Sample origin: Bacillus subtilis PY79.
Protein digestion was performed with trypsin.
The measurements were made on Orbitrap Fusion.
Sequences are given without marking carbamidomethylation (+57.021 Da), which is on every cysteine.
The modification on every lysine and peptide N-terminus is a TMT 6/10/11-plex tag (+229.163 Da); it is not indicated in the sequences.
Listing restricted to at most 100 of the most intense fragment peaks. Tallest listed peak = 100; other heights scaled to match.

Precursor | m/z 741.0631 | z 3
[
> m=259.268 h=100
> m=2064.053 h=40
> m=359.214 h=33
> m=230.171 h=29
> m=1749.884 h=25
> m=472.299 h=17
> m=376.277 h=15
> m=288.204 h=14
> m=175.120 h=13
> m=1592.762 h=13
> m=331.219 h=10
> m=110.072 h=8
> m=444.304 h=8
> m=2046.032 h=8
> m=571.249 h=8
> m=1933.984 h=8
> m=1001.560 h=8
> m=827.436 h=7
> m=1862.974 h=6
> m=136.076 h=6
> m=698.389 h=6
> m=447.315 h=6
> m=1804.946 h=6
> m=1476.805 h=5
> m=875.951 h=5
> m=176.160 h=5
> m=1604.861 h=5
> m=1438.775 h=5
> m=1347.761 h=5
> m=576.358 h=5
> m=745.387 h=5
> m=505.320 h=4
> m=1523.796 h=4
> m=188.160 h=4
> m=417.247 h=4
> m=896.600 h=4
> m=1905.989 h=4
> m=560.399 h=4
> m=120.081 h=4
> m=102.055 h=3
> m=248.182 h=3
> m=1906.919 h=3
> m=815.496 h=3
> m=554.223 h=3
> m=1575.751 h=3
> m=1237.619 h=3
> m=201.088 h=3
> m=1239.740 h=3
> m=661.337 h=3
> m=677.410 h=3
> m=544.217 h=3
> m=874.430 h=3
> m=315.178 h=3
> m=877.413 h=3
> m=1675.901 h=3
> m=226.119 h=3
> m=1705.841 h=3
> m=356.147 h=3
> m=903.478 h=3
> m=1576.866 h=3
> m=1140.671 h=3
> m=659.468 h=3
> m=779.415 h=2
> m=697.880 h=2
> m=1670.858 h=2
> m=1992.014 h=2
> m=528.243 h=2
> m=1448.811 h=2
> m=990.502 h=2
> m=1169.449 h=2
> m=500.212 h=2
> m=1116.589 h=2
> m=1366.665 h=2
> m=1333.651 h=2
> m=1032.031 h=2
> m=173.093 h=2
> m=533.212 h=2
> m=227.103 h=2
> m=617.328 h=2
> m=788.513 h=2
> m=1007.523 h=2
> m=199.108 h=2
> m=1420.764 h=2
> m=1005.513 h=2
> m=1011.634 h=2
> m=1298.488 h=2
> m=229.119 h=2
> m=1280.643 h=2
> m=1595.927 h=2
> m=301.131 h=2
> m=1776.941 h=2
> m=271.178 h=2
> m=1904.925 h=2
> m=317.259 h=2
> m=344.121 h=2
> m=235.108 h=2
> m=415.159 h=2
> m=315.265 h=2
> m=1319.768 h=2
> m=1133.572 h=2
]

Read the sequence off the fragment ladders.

At charge 3+, a precursor m/z of 741.0631 gives a neutral mass of 2220.167 Da.

In the y series, reading runs from the C-terminus and begins at water plus a proton (19.018):
y1 175.120: +156.102 = R
y2 288.204: +113.084 = L/I
y3 417.247: +129.043 = E
y5 617.328: +200.081 = a gap (could be A + E, in either order)
y6 745.387: +128.059 = Q
y7 874.430: +129.043 = E
y? 1523.796: +649.366 = a stretch of undetermined residues
y? 1749.884: +226.088 = a gap (could be E + P, in either order)
y? 1862.974: +113.090 = L/I
From the last y ion to the intact peptide (MH+): 358.20 = E with the terminal +229.16

b series | from N-terminus | start H+ (1.007):
b1 359.214: +358.207 = E with the terminal +229.16
b2 472.299: +113.085 = L/I
b4 698.389: +226.090 = a gap (could be E + P, in either order)
b5 827.436: +129.047 = E
b6 990.502: +163.066 = Y
b7 1347.761: +357.259 = K(+229.16)
b8 1476.805: +129.044 = E
b9 1604.861: +128.056 = Q
b10 1675.901: +71.040 = A
b11 1804.946: +129.045 = E
b12 1933.984: +129.038 = E
MH+ - H2O - last b ion: 269.18 = a gap (could be L/I + R, in either order)

So far the sequence reads EL[226.090]EYKEQAEELR, with masses in place of the unread parts. L = Leu or Ile.

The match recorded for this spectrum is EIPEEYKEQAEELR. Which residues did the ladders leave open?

The gap of 226.090 is PE, calculated 226.095.
Its calculated mass is 2220.168 Da, and the precursor gives 2220.167.

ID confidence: 99%
Peak assignments:
- b1, 359.214
- tag ion, 230.171
- y12, 1749.884
- b2, 472.299
- y2, 288.204
- y1, 175.120
- a1, 331.219
- a2, 444.304
- b12, 1933.984
- b5, 827.436
- y13, 1862.974
- immonium Y, 136.076
- b4, 698.389
- b11, 1804.946
- b8, 1476.805
- b9, 1604.861
- b7, 1347.761
- y6, 745.387
- y10, 1523.796
- y3, 417.247
- a12, 1905.989
- immonium E, 102.055
- y7, 874.430
- b10, 1675.901
- int. PEE, 356.147
- a9, 1576.866
- int. EEYK, 779.415
- y9++, 697.880
- a8, 1448.811
- b6, 990.502
- y5, 617.328
- int. PEEYKE, 1005.513
- a11, 1776.941
- y2-NH3, 271.178
- a7, 1319.768